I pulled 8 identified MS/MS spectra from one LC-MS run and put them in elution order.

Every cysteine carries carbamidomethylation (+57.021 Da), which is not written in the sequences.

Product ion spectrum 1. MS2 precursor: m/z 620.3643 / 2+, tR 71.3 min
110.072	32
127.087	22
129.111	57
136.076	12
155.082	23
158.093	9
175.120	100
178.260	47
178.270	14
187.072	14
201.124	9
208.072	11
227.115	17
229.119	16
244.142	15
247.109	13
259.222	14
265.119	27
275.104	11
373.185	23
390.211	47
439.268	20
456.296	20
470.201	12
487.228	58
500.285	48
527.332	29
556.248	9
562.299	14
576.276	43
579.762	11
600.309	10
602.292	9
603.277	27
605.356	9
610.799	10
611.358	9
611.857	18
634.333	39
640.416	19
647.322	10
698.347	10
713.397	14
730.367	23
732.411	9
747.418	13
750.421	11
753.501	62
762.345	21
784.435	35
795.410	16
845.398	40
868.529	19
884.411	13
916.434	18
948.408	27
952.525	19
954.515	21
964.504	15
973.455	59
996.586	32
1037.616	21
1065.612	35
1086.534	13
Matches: {"SRQDLIAPALR": 0.99}
Annotation:
m/z 158.093: y1-17
m/z 175.120: y1
m/z 227.115: b2-17
m/z 244.142: b2
m/z 439.268: y4-17
m/z 456.296: y4
m/z 470.201: b4-17
m/z 487.228: b4
m/z 527.332: y5
m/z 600.309: b5
m/z 611.358: p-18^2
m/z 611.857: p-17^2
m/z 640.416: y6
m/z 713.397: b6
m/z 753.501: y7
m/z 784.435: b7
m/z 868.529: y8
m/z 952.525: b9
m/z 996.586: y9
m/z 1037.616: a10
m/z 1065.612: b10

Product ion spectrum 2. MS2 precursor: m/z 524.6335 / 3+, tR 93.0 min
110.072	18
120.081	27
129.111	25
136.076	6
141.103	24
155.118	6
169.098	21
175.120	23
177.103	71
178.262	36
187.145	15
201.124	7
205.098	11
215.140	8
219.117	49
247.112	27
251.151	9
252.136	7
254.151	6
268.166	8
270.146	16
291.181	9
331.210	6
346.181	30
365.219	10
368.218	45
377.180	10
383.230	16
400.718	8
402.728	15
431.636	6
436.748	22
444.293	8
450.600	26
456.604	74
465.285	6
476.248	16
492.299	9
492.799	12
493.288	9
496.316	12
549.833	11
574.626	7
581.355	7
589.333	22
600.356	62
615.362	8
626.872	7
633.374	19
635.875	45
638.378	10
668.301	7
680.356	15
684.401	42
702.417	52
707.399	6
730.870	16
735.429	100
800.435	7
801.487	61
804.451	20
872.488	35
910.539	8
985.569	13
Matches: {"GFPATIIHPGHIVGR": 0.99}
Annotation:
m/z 110.072: imm. H
m/z 120.081: imm. F
m/z 141.103: internal PA-28
m/z 169.098: internal PA
m/z 175.120: y1
m/z 177.103: a2
m/z 187.145: internal TI-28
m/z 205.098: b2
m/z 215.140: internal TI
m/z 251.151: internal IH
m/z 252.136: internal PAT-18
m/z 270.146: internal PAT
m/z 291.181: y5^2
m/z 331.210: y3
m/z 368.218: y7^2
m/z 383.230: internal PATI
m/z 436.748: y8^2
m/z 444.293: y4
m/z 456.604: y13^3
m/z 465.285: internal TIIH
m/z 493.288: y9^2
m/z 496.316: internal PATII
m/z 549.833: y10^2
m/z 581.355: y5
m/z 600.356: y11^2
m/z 626.872: y12-18^2
m/z 633.374: internal PATIIH
m/z 635.875: y12^2
m/z 638.378: y6
m/z 684.401: y13^2
m/z 735.429: y7
m/z 872.488: y8
m/z 985.569: y9

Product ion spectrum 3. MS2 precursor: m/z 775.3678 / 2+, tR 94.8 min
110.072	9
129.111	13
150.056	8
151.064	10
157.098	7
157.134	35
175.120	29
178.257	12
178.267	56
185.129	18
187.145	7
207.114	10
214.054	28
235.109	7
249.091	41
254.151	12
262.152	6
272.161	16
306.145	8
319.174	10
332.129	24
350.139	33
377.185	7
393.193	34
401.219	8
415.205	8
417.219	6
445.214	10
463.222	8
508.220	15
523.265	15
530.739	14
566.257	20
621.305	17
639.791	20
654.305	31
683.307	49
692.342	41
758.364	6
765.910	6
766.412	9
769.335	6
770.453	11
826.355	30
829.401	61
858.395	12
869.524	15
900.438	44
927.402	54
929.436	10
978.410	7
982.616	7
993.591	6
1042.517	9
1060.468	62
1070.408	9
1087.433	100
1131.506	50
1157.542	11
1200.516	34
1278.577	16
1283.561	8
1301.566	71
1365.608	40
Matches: {"AISFACAHAIDMSR": 0.99}
Annotation:
m/z 110.072: imm. H
m/z 157.134: a2
m/z 175.120: y1
m/z 185.129: b2
m/z 207.114: internal SF-28
m/z 235.109: internal SF
m/z 254.151: b3-18
m/z 262.152: y2
m/z 272.161: b3
m/z 306.145: internal SFA
m/z 393.193: y3
m/z 401.219: b4-18
m/z 415.205: y7^2
m/z 508.220: y4
m/z 530.739: y9^2
m/z 566.257: y10^2
m/z 621.305: y5
m/z 639.791: y11^2
m/z 683.307: y12^2
m/z 692.342: y6
m/z 829.401: y7
m/z 858.395: b8
m/z 900.438: y8
m/z 929.436: b9
m/z 1042.517: b10
m/z 1060.468: y9
m/z 1131.506: y10
m/z 1157.542: b11
m/z 1278.577: y11
m/z 1365.608: y12
Probably co-isolated: TM[Oxidation]TLCTGDMGFGSR, 2+, precursor 775.33. Ions: b2 249.091, y3 319.174, b3 350.139, b4 463.222, y5 523.265, y6 654.305, y7 769.335, y8 826.355, y9 927.402, y10 1087.433, y11 1200.516, y12 1301.566

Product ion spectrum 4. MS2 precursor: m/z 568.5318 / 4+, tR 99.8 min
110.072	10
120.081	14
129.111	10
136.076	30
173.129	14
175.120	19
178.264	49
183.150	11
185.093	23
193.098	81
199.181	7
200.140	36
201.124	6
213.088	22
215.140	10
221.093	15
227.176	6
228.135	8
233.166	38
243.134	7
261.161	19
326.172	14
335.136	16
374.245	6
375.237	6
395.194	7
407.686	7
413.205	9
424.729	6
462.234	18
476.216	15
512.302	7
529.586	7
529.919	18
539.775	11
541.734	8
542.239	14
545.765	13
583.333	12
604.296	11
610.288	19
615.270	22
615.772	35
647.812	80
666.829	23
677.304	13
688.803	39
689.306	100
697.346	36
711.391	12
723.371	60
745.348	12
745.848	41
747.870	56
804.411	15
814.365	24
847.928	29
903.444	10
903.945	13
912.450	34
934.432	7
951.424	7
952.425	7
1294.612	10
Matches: {"GYNIESLTVSETEHQAHLSR": 0.99}
Annotation:
m/z 110.072: imm. H
m/z 136.076: imm. Y
m/z 175.120: y1
m/z 193.098: a2
m/z 221.093: b2
m/z 335.136: b3
m/z 375.237: y3
m/z 424.729: y7^2
m/z 539.775: y9^2
m/z 583.333: y5
m/z 604.296: y10^2
m/z 647.812: y11^2
m/z 697.346: y12^2
m/z 711.391: y6
m/z 747.870: y13^2
m/z 804.411: y14^2
m/z 847.928: y15^2
m/z 903.444: y16-18^2
m/z 903.945: y16-17^2
m/z 912.450: y16^2
m/z 1294.612: b12
Probably co-isolated: DPIFFMHHCNIDR, 3+, precursor 567.93. Ions: b2 213.088, b3 326.172, y5 677.304, y6 814.365, y7 951.424

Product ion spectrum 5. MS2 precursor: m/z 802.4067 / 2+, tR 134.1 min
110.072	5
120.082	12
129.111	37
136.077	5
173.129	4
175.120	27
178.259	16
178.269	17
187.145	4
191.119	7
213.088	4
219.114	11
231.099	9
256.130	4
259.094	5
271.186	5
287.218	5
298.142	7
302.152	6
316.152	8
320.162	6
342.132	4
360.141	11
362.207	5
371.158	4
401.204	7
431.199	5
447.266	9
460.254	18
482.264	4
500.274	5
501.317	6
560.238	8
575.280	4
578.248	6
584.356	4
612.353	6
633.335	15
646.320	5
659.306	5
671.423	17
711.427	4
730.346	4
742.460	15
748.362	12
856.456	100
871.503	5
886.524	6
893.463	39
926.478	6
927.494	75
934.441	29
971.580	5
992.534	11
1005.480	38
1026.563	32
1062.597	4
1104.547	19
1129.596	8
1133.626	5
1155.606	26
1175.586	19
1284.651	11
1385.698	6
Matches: {"FATEEVAPLADIGDR": 0.99}
Annotation:
m/z 120.082: imm. F
m/z 175.120: y1
m/z 191.119: a2
m/z 213.088: internal TE-18
m/z 219.114: b2
m/z 231.099: internal TE
m/z 259.094: internal EE
m/z 302.152: b3-18
m/z 320.162: b3
m/z 342.132: internal TEE-18
m/z 360.141: internal TEE
m/z 431.199: b4-18
m/z 460.254: y4
m/z 560.238: b5-18
m/z 575.280: y5
m/z 578.248: b5
m/z 646.320: y6
m/z 659.306: b6-18
m/z 730.346: b7-18
m/z 748.362: b7
m/z 856.456: y8
m/z 927.494: y9
m/z 1026.563: y10
m/z 1155.606: y11
m/z 1284.651: y12
m/z 1385.698: y13

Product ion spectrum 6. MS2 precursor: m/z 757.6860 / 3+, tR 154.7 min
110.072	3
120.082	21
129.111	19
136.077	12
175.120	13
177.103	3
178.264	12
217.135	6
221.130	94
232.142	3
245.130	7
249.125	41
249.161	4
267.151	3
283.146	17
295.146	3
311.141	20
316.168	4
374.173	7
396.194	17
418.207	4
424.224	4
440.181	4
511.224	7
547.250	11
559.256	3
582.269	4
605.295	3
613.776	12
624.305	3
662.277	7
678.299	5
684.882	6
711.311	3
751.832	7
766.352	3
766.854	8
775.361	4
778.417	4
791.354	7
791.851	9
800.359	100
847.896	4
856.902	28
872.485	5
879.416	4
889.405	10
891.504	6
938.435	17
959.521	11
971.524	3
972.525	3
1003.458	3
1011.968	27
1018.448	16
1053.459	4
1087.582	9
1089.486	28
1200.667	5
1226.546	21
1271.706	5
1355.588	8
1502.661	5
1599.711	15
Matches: {"TFFYLPFEHAENLDEQDR": 0.99}
Annotation:
m/z 110.072: imm. H
m/z 120.082: imm. F
m/z 136.077: imm. Y
m/z 175.120: y1
m/z 217.135: internal PF-28
m/z 221.130: a2
m/z 245.130: internal PF
m/z 249.125: b2
m/z 267.151: internal FF-28
m/z 283.146: internal FY-28
m/z 295.146: internal FF
m/z 311.141: internal FY
m/z 374.173: internal PFE
m/z 396.194: b3
m/z 418.207: y3
m/z 424.224: internal FYL
m/z 547.250: y4
m/z 559.256: b4
m/z 582.269: internal PFEHA
m/z 613.776: y10^2
m/z 662.277: y5
m/z 678.299: y11^2
m/z 711.311: internal PFEHAE
m/z 751.832: y12^2
m/z 775.361: y6
m/z 791.354: y13-18^2
m/z 791.851: y13-17^2
m/z 800.359: y13^2
m/z 847.896: y14-18^2
m/z 856.902: y14^2
m/z 889.405: y7
m/z 938.435: y15^2
m/z 1003.458: y16-17^2
m/z 1011.968: y16^2
m/z 1018.448: y8
m/z 1089.486: y9
m/z 1226.546: y10
m/z 1355.588: y11
m/z 1502.661: y12
m/z 1599.711: y13

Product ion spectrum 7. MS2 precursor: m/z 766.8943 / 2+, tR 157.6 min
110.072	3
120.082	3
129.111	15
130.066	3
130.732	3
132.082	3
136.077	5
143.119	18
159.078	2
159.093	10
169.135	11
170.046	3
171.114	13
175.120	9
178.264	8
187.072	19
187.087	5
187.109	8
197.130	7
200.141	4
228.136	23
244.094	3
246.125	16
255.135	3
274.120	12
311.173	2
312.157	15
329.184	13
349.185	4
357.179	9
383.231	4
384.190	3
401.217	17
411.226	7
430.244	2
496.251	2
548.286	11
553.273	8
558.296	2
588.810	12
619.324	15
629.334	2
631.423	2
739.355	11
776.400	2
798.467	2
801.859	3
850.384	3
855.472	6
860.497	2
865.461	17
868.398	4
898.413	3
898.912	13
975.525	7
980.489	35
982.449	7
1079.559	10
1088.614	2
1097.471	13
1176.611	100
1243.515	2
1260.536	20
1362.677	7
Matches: {"GLGEPVDVFAFPER": 0.99}
Annotation:
m/z 120.082: imm. F
m/z 143.119: a2
m/z 159.078: internal GE-28
m/z 169.135: internal PV-28
m/z 171.114: b2
m/z 175.120: y1
m/z 187.072: internal GE
m/z 197.130: internal PV
m/z 200.141: a3
m/z 228.136: b3
m/z 312.157: internal PVD
m/z 329.184: a4
m/z 357.179: b4
m/z 384.190: y3-17
m/z 401.217: y3
m/z 411.226: internal PVDV
m/z 548.286: y4
m/z 558.296: internal PVDVF
m/z 588.810: y10^2
m/z 619.324: y5
m/z 629.334: internal PVDVFA
m/z 865.461: y7
m/z 980.489: y8
m/z 1079.559: y9
m/z 1176.611: y10
m/z 1362.677: y12

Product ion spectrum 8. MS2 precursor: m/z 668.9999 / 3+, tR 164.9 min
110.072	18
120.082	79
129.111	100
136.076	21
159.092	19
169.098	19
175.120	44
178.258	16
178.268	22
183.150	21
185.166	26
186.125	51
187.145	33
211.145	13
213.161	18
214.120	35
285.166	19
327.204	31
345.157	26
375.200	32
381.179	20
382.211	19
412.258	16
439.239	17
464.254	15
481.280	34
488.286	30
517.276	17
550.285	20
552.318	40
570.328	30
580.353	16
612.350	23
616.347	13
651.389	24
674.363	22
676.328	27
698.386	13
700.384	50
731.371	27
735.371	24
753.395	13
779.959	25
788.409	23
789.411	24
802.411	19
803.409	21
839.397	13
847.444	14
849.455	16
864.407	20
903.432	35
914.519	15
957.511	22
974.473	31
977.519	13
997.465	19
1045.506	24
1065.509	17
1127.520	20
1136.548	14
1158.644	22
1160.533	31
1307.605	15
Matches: {"NVIVSNAFDAADNWIAER": 0.99}
Annotation:
m/z 120.082: imm. F
m/z 159.092: imm. W
m/z 175.120: y1
m/z 186.125: a2
m/z 214.120: b2
m/z 327.204: b3
m/z 375.200: y3
m/z 488.286: y4
m/z 674.363: y5
m/z 698.386: b7
m/z 788.409: y6
m/z 903.432: y7
m/z 974.473: y8
m/z 1045.506: y9
m/z 1160.533: y10
m/z 1307.605: y11

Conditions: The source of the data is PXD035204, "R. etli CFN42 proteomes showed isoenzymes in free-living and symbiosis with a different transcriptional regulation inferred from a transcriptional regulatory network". The sample analysed here came from Rhizobium etli CFN 42. Sample details: strain: CFN42; material: bacteroids from root nodules; setting: symbiosis with Phaseolus vulgaris; time: 18 days post-inoculation. Proteins were digested with trypsin. The fragmentation method was HCD, and the measurements were made on LTQ.